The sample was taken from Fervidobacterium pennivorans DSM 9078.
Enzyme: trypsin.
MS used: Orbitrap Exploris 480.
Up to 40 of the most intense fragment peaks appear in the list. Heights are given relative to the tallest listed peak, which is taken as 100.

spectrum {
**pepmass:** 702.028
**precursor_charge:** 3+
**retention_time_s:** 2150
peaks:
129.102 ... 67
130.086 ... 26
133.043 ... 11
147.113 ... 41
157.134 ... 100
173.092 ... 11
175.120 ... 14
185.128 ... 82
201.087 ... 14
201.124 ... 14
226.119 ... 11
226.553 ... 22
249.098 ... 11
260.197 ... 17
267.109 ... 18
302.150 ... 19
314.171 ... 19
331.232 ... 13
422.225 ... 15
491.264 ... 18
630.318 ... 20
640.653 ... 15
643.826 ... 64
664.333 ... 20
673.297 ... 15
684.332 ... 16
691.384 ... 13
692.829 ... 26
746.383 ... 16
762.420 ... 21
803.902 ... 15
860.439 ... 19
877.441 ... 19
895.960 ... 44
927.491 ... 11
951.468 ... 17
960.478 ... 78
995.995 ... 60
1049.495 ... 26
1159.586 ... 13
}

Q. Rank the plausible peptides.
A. LAEALDRGTKGDDATVC(cam)AIK
Confidence in the match: almost certain, 99%

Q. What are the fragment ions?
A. y1-H2O+ at 129.102, y1-NH3+ at 130.086, immonium C(cam) at 133.043, y1+ at 147.113, a2+ at 157.134, int. AT at 173.092, b2+ at 185.128, int. AE at 201.087, int. TV at 201.124, y2+ at 260.197, b3+ at 314.171, y3+ at 331.232, y4+ at 491.264, y18+++ at 640.653, y19+++ at 664.333, y6+ at 691.384, y14++ at 746.383, y7+ at 762.420, y15++ at 803.902, y16++ at 860.439, y8+ at 877.441, y17++ at 895.960, b9+ at 927.491, y18-H2O++ at 951.468, y18++ at 960.478, y19++ at 995.995, y10+ at 1049.495, y11-H2O+ at 1159.586